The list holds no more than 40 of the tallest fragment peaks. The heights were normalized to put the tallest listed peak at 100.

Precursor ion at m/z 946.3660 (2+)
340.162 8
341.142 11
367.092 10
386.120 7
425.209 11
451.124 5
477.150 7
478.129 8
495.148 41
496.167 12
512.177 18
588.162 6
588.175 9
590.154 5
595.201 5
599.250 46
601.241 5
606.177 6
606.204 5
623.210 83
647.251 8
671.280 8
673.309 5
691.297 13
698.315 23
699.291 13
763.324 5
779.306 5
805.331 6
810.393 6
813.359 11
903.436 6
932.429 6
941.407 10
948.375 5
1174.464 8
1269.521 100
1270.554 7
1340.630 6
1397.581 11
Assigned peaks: {"y3+": 425.209, "y4+": 599.250, "y5+": 698.315, "y7+": 941.407, "y10+": 1269.521, "y11+": 1397.581, "y11++": 699.291, "y12++": 763.324, "b3+": 367.092, "b4+": 495.148, "b5+": 623.210, "y13-NH3++": 805.331, "b4-NH3+": 478.129, "b5-NH3+": 606.177, "internal-PGC[+71.0371]ENV": 671.280}
Assignment: C[+47.9847]NTQQPGC[+71.0371]ENVC[+71.0371]YDK - 85%
Modified residues: trioxidation on C1, propionamide on C8 and propionamide on C12
Calculated monoisotopic mass: 1890.7182 Da
Intensity explained: 67%
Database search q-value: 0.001
Protein: Gap junction alpha-1 protein (GJA1, P17302)
Species: Homo sapiens
Neutral mass: 1890.717 Da
Residues the ladder does not order: C1-T3, P6-C8, E9-N10, Y13-K15

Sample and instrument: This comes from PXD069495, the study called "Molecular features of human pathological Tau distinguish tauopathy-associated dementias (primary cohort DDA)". The sample is from Homo sapiens. enzyme=trypsin. The data come from timsTOF Pro.